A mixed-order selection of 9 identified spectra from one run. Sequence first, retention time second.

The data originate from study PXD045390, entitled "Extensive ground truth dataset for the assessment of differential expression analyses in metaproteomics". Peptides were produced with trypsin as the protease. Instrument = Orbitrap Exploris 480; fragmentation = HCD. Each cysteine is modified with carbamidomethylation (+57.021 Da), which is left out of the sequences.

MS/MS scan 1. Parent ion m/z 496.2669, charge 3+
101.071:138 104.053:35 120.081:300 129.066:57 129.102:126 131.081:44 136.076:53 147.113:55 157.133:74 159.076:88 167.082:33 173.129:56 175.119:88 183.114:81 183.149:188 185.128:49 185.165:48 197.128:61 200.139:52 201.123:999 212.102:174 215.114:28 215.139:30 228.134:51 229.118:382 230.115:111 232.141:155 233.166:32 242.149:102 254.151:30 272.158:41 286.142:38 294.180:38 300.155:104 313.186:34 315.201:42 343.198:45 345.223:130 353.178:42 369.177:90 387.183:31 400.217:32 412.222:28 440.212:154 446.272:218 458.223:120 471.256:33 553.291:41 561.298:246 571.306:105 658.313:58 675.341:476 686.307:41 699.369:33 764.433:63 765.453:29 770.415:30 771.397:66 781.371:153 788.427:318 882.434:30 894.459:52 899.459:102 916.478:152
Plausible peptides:
  DLASALQLNDTIGR: very strong
Peak assignments: y1 = 175.119, y2 = 232.141, y3 = 345.223, y4 = 446.272, y5 = 561.298, y6 = 675.341, y7 = 788.427, y8 = 916.478, b2 = 229.118, b3 = 300.155, b4 = 387.183, b5 = 458.223, b6 = 571.306, b7 = 699.369, y2-NH3 = 215.114, y6-NH3 = 658.313, y7-H2O = 770.415, y7-NH3 = 771.397, y8-NH3 = 899.459, b4-H2O = 369.177, b5-H2O = 440.212, b6-H2O = 553.291, a2 = 201.123, a3 = 272.158, int(AS-CO) = 131.081, int(LA-CO) = 157.133, int(AS) = 159.076, int(LA) = 185.128, int(TI-H2O) = 197.128, int(LN-CO) = 200.139, int(ASA-H2O) = 212.102, int(TI) = 215.139, int(LN) = 228.134, int(ASA) = 230.115, int(LQ) = 242.149, int(ALQ) = 313.186, int(LASA) = 343.198, int(SALQ) = 400.217, immonium Q = 101.071
Elution time: 110.0 minutes

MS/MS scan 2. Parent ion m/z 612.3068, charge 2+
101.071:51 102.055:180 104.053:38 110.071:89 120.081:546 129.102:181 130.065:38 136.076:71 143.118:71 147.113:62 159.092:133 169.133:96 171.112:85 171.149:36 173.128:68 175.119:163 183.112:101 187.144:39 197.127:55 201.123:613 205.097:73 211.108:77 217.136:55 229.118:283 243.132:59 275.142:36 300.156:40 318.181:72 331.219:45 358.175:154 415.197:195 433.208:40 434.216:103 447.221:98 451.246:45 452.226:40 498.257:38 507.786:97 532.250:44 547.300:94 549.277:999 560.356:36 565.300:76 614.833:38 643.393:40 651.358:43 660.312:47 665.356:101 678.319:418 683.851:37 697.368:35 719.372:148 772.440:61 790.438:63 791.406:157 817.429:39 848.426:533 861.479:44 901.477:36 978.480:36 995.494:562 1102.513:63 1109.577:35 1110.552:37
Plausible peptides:
  EVFGLEPGGYR: very strong
Peak assignments: y1 = 175.119, y4 = 452.226, y5 = 549.277, y5²⁺ = 275.142, y6 = 678.319, y7 = 791.406, y8 = 848.426, y9 = 995.494, b2 = 229.118, b4 = 433.208, y4-H2O = 434.216, y5-NH3 = 532.250, y6-H2O = 660.312, b2-H2O = 211.108, b3-H2O = 358.175, b4-H2O = 415.197, a1 = 102.055, a2 = 201.123, int(GL-CO) = 143.118, int(GL) = 171.112, int(FG) = 205.097, int(LE) = 243.132, int(GLE) = 300.156, int(FGL) = 318.181, int(FGLE) = 447.221, immonium F = 120.081, immonium Y = 136.076
Elution time: 83.1 minutes

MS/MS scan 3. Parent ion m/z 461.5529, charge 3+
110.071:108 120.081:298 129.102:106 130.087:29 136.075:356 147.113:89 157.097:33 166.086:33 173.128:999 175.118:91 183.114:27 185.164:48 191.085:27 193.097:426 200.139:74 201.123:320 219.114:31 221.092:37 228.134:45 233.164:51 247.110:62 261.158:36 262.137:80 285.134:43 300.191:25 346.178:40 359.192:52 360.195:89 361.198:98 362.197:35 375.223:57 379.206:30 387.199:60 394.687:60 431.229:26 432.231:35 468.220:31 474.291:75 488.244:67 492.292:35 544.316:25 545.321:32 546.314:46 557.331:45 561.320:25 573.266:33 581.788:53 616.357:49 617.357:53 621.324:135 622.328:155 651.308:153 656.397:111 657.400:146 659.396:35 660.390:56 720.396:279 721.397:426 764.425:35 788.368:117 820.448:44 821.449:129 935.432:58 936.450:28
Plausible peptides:
  GYNLFHYTPDR: very strong
Peak assignments: y1 = 175.118, y3 = 387.199, y4 = 488.244, y5 = 651.308, y6 = 788.368, y6²⁺ = 394.687, y7 = 935.432, y7²⁺ = 468.220, y9²⁺ = 581.788, b2 = 221.092, y9-NH3²⁺ = 573.266, a2 = 193.097, immonium H = 110.071, immonium F = 120.081, immonium Y = 136.075
Probable second peptide in the scan: SLVM(ox)VLDK [z=2] - y1 = 147.113, b2 = 201.123, y2 = 262.137, b3 = 300.191, y3 = 375.223, y4 = 474.291, y5 = 621.324, y6 = 720.396
Elution time: 70.2 minutes

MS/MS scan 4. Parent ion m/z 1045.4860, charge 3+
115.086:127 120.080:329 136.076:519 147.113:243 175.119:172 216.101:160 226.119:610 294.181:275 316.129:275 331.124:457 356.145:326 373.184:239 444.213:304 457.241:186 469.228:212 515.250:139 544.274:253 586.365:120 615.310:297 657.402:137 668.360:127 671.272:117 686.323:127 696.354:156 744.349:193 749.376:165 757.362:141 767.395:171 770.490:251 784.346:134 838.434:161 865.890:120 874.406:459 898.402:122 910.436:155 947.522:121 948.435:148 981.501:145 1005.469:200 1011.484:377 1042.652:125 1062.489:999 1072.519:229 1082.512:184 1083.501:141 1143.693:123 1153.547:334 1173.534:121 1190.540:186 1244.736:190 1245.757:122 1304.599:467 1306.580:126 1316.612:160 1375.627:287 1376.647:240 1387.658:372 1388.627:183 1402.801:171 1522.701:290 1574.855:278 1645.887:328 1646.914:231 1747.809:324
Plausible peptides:
  WEPEEIGGIAAYAPQFANQGGGFEASYFK: very strong
Peak assignments: y1 = 147.113, y2 = 294.181, y3 = 457.241, y4 = 544.274, y5 = 615.310, y6 = 744.349, y8 = 948.435, y9 = 1005.469, y10 = 1062.489, y11 = 1190.540, y12 = 1304.599, y13 = 1375.627, y14 = 1522.701, y16 = 1747.809, y16²⁺ = 874.406, b2 = 316.129, b5 = 671.272, b6 = 784.346, b8 = 898.402, b9 = 1011.484, b10 = 1082.512, b11 = 1153.547, b12 = 1316.612, b13 = 1387.658, y11-NH3 = 1173.534, y16-NH3²⁺ = 865.890, int(PQ) = 226.119, int(EPE) = 356.145, int(PQF) = 373.184, int(PEEI) = 469.228, int(PQFANQ) = 686.323, immonium F = 120.080, immonium Y = 136.076
Elution time: 122.6 minutes

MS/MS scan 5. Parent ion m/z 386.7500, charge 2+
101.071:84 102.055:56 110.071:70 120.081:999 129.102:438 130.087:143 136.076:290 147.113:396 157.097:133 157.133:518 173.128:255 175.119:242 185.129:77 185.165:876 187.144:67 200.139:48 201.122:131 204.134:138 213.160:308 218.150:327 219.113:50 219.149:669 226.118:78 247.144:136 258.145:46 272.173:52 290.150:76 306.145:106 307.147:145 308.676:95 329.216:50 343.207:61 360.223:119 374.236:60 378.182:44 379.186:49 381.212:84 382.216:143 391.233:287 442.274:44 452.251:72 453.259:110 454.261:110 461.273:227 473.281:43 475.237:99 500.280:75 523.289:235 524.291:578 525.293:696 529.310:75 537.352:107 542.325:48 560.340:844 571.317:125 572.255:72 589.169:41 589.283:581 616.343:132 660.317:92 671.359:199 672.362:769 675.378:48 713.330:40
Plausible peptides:
  VIVTGVGK: very strong
Peak assignments: y1 = 147.113, y2 = 204.134, y4 = 360.223, y5 = 461.273, y6 = 560.340, b2 = 213.160, y1-H2O = 129.102, y1-NH3 = 130.087, y6-H2O = 542.325, a2 = 185.165, int(VTG) = 258.145
Elution time: 47.4 minutes

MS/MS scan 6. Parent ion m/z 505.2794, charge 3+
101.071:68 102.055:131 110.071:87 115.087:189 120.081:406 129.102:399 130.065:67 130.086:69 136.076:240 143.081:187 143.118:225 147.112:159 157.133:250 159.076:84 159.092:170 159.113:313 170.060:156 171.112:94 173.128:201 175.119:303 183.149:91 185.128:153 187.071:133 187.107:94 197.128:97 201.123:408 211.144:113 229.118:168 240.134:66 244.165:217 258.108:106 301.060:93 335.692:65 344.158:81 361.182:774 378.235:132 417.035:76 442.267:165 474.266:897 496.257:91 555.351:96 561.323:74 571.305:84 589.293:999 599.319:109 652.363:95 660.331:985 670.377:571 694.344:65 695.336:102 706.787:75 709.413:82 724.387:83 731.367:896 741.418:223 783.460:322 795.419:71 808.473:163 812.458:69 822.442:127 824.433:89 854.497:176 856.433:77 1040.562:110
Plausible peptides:
  VEKLEALAADLGER: very strong
Peak assignments: y1 = 175.119, y3 = 361.182, y4 = 474.266, y5 = 589.293, y6 = 660.331, y7 = 731.367, b2 = 229.118, b6 = 670.377, b6²⁺ = 335.692, b7 = 783.460, b8 = 854.497, b10 = 1040.562, y3-NH3 = 344.158, b6-H2O = 652.363, a2 = 201.123, int(AA-CO) = 115.087, int(AA) = 143.081, int(LG-CO) = 143.118, int(AL-CO) = 157.133, int(AD-CO) = 159.076, int(LG) = 171.112, int(AL) = 185.128, int(AD) = 187.071, int(AAD) = 258.108, int(KLEA) = 442.267, immonium E = 102.055
Elution time: 80.4 minutes

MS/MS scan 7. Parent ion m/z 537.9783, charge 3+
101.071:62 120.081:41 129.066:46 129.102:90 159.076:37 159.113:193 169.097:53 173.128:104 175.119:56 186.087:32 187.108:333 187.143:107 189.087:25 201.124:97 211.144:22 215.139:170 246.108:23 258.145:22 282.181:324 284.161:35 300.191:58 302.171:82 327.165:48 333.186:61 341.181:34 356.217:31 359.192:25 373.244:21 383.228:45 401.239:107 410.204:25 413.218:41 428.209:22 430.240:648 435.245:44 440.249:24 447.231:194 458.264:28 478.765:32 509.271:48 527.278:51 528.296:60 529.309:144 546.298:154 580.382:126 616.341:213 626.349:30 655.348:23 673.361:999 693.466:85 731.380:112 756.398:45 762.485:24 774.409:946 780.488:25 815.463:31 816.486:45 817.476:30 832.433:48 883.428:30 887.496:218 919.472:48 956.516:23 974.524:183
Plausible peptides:
  GALKPLISTGQVNSAR: very strong
Peak assignments: y1 = 175.119, y3 = 333.186, y4 = 447.231, y5 = 546.298, y7 = 731.380, y8 = 832.433, b2 = 129.066, b6 = 580.382, b7 = 693.466, b6-NH3²⁺ = 282.181, b8-H2O = 762.485, a2 = 101.071
Probable second peptide in the scan: VSLTGSVPTGR [z=2] - b2 = 187.108, b3 = 300.191, b4 = 401.239, y4 = 430.240, b5 = 458.264, y5 = 529.309, y6 = 616.341, y7 = 673.361, y8 = 774.409, y9 = 887.496, y10 = 974.524
Elution time: 59.4 minutes

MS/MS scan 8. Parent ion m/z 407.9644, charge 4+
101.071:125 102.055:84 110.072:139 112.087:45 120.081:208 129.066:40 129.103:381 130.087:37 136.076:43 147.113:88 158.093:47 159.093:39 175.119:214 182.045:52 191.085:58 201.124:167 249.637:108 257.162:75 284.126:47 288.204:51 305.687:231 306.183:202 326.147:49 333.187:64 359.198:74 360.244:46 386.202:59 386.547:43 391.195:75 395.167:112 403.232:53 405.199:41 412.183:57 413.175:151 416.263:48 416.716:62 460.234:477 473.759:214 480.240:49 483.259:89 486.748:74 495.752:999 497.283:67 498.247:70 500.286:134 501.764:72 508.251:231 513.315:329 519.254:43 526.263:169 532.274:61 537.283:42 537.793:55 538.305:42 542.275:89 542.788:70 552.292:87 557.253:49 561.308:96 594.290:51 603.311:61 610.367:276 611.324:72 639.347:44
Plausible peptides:
  STHSLIASDRVEGTR: very strong
Peak assignments: y1 = 175.119, y3 = 333.187, y5 = 561.308, y6²⁺ = 359.198, y7²⁺ = 416.716, y8²⁺ = 460.234, y9²⁺ = 495.752, y10²⁺ = 552.292, b3 = 326.147, b4 = 413.175, b5 = 526.263, b6 = 639.347, y1-NH3 = 158.093, y9-H2O²⁺ = 486.748, b4-H2O = 395.167, b5-H2O = 508.251, int(SL) = 201.124, immonium E = 102.055, immonium H = 110.072, immonium R-NH3 = 112.087
Probable second peptide in the scan: KAPDAQPPGALR [z=3] - y2 = 288.204, y4 = 416.263, b5 = 483.259, y5 = 513.315, y6 = 610.367
Elution time: 41.6 minutes

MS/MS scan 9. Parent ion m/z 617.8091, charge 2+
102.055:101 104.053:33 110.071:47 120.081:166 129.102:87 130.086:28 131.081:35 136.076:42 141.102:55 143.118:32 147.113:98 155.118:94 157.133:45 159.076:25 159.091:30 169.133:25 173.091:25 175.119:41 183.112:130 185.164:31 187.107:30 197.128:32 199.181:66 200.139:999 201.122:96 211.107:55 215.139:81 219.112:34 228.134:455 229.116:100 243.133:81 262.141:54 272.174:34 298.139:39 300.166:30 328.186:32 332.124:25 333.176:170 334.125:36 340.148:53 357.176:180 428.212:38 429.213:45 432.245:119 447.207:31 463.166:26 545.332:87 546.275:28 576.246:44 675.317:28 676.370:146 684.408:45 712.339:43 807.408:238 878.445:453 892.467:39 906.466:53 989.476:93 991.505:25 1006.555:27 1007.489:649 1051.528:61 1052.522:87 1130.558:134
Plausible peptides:
  NLEAMMLVADK: very strong
Peak assignments: y1 = 147.113, y2 = 262.141, y3 = 333.176, y4 = 432.245, y5 = 545.332, y6 = 676.370, y7 = 807.408, y8 = 878.445, y9 = 1007.489, b2 = 228.134, b3 = 357.176, b4 = 428.212, y1-H2O = 129.102, y1-NH3 = 130.086, y9-H2O = 989.476, b2-NH3 = 211.107, b3-NH3 = 340.148, a2 = 200.139, int(LE-CO) = 215.139, int(LE) = 243.133, int(EAM) = 332.124, int(AMM) = 334.125, int(AMML) = 447.207, int(EAMM) = 463.166, immonium E = 102.055, immonium M = 104.053
Elution time: 95.1 minutes